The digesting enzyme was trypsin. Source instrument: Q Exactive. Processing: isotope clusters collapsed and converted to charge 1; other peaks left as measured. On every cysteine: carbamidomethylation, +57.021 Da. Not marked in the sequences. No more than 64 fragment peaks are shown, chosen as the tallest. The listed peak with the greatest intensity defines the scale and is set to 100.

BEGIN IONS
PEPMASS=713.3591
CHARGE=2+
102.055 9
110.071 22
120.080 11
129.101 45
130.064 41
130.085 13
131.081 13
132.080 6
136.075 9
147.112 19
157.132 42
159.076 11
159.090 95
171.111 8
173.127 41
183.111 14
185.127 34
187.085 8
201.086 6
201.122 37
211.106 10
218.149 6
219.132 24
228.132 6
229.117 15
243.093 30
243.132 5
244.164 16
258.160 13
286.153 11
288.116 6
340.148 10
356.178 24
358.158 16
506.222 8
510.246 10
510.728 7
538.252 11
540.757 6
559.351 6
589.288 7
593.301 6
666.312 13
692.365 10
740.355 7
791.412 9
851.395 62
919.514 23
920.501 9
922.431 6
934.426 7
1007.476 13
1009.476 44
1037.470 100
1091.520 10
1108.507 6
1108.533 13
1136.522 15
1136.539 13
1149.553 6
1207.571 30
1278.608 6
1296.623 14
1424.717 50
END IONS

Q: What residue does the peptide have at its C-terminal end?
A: S (serine).

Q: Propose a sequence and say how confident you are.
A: SAELHQGQWVAIS
Assignment confidence: 0.99
Not ruled out: none close

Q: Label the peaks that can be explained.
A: {"102.055": "imm E", "110.071": "imm H", "131.081": "a2", "159.076": "b2", "159.090": "imm W", "201.122": "y2-H2O", "219.132": "y2", "288.116": "b3", "510.728": "b9-NH3²⁺", "538.252": "b5", "666.312": "b6", "851.395": "b8", "1009.476": "a9", "1037.470": "b9", "1136.539": "b10", "1207.571": "b11"}